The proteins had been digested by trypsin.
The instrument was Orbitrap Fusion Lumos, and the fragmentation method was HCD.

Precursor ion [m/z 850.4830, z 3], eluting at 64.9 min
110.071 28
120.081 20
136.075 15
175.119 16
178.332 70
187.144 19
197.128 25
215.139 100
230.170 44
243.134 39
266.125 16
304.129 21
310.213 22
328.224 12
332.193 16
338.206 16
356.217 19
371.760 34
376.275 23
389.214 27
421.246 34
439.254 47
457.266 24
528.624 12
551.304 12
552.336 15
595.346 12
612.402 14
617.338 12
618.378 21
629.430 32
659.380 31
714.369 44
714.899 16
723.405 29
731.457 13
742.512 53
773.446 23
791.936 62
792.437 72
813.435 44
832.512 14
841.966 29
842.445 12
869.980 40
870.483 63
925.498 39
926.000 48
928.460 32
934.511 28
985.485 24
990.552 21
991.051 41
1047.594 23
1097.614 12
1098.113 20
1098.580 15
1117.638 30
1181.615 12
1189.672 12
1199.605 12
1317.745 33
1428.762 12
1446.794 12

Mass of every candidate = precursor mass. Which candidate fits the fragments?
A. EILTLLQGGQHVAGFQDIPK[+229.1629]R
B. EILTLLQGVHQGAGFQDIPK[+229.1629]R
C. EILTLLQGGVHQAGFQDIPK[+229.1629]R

Best fit: B
Matches (b and y ions) = 12 for A, 15 for B and 12 for C.

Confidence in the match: 99%
Assignments: 110.071 (immonium H) | 120.081 (immonium F) | 175.119 (y1) | 215.139 (a2) | 230.170 (cleaved tag) | 243.134 (b2) | 266.125 (internal HQ) | 328.224 (a3) | 338.206 (b3-18) | 356.217 (b3) | 371.760 (y4^2) | 439.254 (b4-18) | 457.266 (b4) | 552.336 (b5-18) | 595.346 (y8^2) | 612.402 (y3-17) | 629.430 (y3) | 659.380 (y10^2) | 714.899 (y11-17^2) | 723.405 (y11^2) | 742.512 (y4) | 791.936 (y12^2) | 792.437 (y12^2+i) | 869.980 (y14^2) | 870.483 (y14^2+i) | 925.498 (y15-17^2) | 926.000 (y15-17^2+i) | 990.552 (y16^2) | 991.051 (y16^2+i) | 1097.614 (y18^2) | 1098.113 (y18^2+i) | 1317.745 (y10)